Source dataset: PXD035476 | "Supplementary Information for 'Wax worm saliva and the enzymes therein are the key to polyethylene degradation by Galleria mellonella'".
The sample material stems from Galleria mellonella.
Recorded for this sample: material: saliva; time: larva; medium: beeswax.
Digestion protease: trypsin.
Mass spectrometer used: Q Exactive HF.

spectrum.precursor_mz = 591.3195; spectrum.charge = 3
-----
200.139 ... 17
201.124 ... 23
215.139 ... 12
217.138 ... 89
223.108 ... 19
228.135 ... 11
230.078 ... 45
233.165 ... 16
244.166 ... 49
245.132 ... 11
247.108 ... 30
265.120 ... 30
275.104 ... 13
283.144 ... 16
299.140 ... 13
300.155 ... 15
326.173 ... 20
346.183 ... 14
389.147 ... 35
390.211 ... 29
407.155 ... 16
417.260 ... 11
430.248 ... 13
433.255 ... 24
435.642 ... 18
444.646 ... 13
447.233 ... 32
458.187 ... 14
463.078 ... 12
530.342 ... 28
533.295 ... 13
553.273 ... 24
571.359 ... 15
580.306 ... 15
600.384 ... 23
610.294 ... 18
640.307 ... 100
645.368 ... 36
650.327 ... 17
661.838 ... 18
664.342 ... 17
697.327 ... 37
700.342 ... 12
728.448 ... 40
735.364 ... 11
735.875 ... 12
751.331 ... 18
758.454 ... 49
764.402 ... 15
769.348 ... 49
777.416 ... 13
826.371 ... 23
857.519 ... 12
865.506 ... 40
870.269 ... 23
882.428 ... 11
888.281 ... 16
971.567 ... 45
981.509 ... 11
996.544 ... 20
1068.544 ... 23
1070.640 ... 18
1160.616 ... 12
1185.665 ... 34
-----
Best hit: MIDNIDVNVLDINRK
Posterior probability: 0.99
Not ruled out: n/a
Mods: none; Explained intensity: 24%; Bonds covered: 9 of 14; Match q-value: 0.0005; Source protein: Basic juvenile hormone-suppressible protein 2-like (LOC113516016, A0A6J1WMG8); Species: Galleria mellonella; Stretches of unproven order: M1-I2, D3-I5, N13-K15
Fragment annotation: a(2) at 217.14 | b(2) at 245.13 | y(3) at 417.26 | internal DNID at 458.19 | y(4) at 530.34 | y(5) at 645.37 | y(6) at 758.45 | y(13)²⁺ at 764.40 | y(7) at 857.52 | y(8) at 971.57 | y(9) at 1070.64 | y(10) at 1185.67
Likely also present: GELFYYMHQQIIAR/3 at m/z 590.30, with b(3) at 300.16 | y(5) at 600.38 | y(6) at 728.45 | y(7) at 865.51 | y(8) at 996.54